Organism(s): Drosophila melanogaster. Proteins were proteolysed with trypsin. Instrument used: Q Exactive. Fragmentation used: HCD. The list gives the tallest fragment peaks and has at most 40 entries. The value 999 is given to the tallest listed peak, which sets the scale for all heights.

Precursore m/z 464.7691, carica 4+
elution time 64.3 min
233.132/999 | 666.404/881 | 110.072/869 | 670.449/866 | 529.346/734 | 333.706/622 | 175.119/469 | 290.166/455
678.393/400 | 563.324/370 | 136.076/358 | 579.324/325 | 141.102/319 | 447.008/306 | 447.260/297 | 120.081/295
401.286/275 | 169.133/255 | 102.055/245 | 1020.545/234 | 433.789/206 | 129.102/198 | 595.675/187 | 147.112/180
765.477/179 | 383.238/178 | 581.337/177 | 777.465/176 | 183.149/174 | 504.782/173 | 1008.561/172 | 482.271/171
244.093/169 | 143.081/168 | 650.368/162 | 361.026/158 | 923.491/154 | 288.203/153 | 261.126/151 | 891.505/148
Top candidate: APIRPDVVNEVHQLLR
Confidence in the match: 0.99
PTMs: none | Share of listed intensity explained: 59% | Measured neutral mass: 1855.047 Da
Fragment annotation: y5 (666.404); H immonium (110.072); y4 (529.346); y5++ (333.706); y1 (175.119); int PIRPDV (678.393); y14+++ (563.324); int PIRPD (579.324); a2 (141.102); y15++++ (447.008); y15++++ M+1 (447.260); y3 (401.286); E immonium (102.055); y15+++ (595.675); y6 (765.477); y6++ (383.238); y8++ (504.782); y8 (1008.561); int IRPD (482.271); int NE (244.093); b6 (650.368); y2 (288.203)